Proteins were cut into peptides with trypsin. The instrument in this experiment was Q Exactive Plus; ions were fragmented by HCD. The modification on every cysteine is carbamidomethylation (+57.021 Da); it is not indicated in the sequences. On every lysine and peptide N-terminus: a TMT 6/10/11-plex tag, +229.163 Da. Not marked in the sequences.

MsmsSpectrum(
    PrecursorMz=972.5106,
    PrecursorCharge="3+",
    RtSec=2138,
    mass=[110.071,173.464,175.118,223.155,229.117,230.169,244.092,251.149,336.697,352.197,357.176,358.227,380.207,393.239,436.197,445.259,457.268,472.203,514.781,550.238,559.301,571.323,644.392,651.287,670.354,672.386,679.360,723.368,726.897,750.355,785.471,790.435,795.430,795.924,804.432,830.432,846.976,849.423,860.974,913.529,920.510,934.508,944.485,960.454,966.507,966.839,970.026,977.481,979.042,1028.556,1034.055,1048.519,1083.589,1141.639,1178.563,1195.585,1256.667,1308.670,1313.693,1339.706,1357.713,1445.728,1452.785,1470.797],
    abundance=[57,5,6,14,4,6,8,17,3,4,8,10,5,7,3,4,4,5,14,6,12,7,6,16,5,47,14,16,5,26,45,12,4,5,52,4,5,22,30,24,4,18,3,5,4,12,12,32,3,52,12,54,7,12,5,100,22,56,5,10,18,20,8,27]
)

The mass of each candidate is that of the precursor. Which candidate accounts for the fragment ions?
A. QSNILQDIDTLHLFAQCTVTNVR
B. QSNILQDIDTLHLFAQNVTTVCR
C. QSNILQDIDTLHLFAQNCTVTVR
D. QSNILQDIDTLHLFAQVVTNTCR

D, peptide QSNILQDIDTLHLFAQVVTNTCR.

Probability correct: 99%
Ion assignments: 110.071 = imm. H | 175.118 = y1 | 223.155 = int LH-CO | 229.117 = int DI | 230.169 = cleaved tag | 244.092 = int QD | 251.149 = int LH | 352.197 = int TLH | 357.176 = int LQD | 358.227 = b1 | 436.197 = y3 | 445.259 = b2 | 472.203 = int QDID | 550.238 = y4 | 559.301 = b3 | 644.392 = a4 | 651.287 = y5 | 672.386 = b4 | 723.368 = y12++ | 750.355 = y6 | 785.471 = b5 | 795.430 = b12-H2O++ | 795.924 = b12-NH3++ | 804.432 = b12++ | 830.432 = y14++ | 849.423 = y7 | 860.974 = b13++ | 913.529 = b6 | 934.508 = b14++ | 944.485 = y16++ | 960.454 = y8-NH3 | 966.507 = precursor-H2O+++ | 966.839 = precursor-NH3+++ | 970.026 = b15++ | 977.481 = y8 | 1028.556 = b7 | 1034.055 = b16++ | 1048.519 = y9 | 1083.589 = b17++ | 1141.639 = b8 | 1178.563 = y10-NH3 | 1195.585 = y10 | 1256.667 = b9 | 1308.670 = y11 | 1339.706 = b10-H2O | 1357.713 = b10 | 1445.728 = y12 | 1452.785 = b11-H2O | 1470.797 = b11